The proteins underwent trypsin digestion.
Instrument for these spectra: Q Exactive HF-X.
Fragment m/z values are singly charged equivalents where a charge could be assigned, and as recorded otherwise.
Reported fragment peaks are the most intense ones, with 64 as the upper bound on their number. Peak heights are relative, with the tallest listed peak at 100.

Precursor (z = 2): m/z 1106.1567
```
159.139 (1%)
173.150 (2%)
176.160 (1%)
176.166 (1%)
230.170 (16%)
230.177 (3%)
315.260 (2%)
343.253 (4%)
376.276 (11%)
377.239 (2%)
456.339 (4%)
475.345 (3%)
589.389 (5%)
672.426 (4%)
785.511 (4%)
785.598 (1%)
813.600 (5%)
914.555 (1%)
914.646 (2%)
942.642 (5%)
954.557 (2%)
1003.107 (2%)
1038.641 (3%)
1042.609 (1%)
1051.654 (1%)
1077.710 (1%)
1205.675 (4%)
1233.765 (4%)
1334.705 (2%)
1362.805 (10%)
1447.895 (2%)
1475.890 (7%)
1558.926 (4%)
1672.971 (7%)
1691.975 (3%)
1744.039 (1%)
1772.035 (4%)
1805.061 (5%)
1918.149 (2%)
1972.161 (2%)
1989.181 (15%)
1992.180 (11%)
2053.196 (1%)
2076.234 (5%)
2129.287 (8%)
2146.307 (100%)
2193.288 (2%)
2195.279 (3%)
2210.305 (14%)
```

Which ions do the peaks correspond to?
y1 at 376.28; y2 at 475.35; y3 at 589.39; b1 at 343.25; b2 at 456.34; b3 at 813.60; b4 at 942.64; b6 at 1233.77; b7 at 1362.81; b8 at 1475.89; y4-CH4SO at 672.43; y5-CH4SO at 785.51; y6-CH4SO at 914.56; y7-CH4SO at 1042.61; y8-CH4SO at 1205.68; y10-CH4SO at 1691.98; y11-CH4SO at 1805.06; b9-CH4SO at 1558.93; b10-CH4SO at 1672.97; b11-CH4SO at 1772.04; a1 at 315.26; a3 at 785.60; a4 at 914.65; a8 at 1447.90; intact tag at 230.17

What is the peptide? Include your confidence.
(tmt)-LLK(tmt)EYQELM(ox)NVK(tmt)
P(correct): 99%
Competing matches: none

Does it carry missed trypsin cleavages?
1 left uncut: after K3.